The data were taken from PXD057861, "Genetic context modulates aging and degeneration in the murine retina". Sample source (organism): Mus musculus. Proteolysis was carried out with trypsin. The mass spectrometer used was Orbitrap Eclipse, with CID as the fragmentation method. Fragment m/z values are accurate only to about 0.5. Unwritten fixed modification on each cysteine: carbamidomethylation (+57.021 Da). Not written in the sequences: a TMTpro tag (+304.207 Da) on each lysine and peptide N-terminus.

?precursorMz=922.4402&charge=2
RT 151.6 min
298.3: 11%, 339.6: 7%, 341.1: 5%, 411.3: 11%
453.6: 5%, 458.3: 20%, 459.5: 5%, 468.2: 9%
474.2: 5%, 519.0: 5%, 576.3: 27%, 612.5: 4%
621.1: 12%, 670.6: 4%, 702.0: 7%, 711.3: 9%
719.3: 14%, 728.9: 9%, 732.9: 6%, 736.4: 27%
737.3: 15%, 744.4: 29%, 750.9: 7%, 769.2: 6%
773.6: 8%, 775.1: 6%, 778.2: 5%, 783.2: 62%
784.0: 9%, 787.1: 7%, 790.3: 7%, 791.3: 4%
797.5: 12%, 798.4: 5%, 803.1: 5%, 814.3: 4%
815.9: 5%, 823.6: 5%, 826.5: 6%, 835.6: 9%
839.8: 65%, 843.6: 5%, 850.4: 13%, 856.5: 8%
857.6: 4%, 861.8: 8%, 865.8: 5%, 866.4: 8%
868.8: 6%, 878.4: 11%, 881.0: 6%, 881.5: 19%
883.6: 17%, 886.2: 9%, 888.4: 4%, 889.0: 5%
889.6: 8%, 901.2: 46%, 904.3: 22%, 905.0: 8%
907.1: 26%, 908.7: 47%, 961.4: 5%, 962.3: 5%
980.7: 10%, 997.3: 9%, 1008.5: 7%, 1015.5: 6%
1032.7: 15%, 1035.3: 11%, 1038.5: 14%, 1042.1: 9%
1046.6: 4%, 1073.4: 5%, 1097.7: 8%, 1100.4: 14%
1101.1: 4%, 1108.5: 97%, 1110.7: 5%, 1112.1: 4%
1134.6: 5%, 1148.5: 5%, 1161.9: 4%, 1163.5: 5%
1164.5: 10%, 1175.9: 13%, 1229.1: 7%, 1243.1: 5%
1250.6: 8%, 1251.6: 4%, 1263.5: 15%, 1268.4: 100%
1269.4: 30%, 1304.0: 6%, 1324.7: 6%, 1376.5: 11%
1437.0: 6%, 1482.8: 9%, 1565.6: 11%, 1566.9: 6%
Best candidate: YYLCGFCPAELF
Conf.: 99%
Other contenders: none found
Modified residues: only the fixed ones
Elemental formula: C81[13C]7H123N15[15N]2O22S2
Theoretical neutral mass: 1842.8646 Da
Backbone bonds with an ion: 7 of 11
Protein: Luc7-like protein 3 (Luc7l3, Q5SUF2)
Position in protein: 37-48
Protein's organism: Mus musculus
Observed mass: 1842.866 Da
Specificity: one end was not made by the enzyme
What each peak is: b1 at 468.2 | y5 at 576.3 | y6 at 736.4 | y6+i at 737.3 | b3 at 744.4 | y7 at 883.6 | b4 at 904.3 | b5 at 961.4 | y9 at 1100.4 | b6 at 1108.5 | b7-H2O at 1250.6 | b7-H2O+i at 1251.6 | b7 at 1268.4 | b7+i at 1269.4 | y11 at 1376.5 | b10 at 1565.6